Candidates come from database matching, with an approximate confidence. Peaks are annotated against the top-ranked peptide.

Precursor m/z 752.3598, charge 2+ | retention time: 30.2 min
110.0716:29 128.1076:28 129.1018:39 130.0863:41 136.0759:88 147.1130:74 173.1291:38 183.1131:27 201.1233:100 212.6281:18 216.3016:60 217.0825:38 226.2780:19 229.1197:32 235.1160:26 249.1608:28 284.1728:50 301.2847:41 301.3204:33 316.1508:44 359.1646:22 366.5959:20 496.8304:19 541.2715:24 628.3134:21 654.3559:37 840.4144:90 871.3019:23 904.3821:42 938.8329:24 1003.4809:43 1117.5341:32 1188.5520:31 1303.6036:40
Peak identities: immonium H at 110.0716, y1-H2O at 129.1018, y1-NH3 at 130.0863, immonium Y at 136.0759, y1 at 147.1130, a2 at 173.1291, b2-H2O at 183.1131, b2 at 201.1233, internal TD at 217.0825, y2 at 284.1728, b3 at 316.1508, y4 at 541.2715, y5 at 654.3559, y7 at 840.4144, y8 at 1003.4809, y9 at 1117.5341, y10 at 1188.5520, y11 at 1303.6036
Best match: VTDANYGELQEHK, probability 99%
Modified residues: none | Molecular formula: C64H98N18O24 | Bonds covered: 9 of 12 | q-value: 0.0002 | Protein's organism: Homo sapiens | Observed mass: 1502.705 Da

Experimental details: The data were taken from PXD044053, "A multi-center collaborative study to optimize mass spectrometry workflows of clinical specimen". Sample species: Homo sapiens. Digested with trypsin. Fragmentation technique: HCD.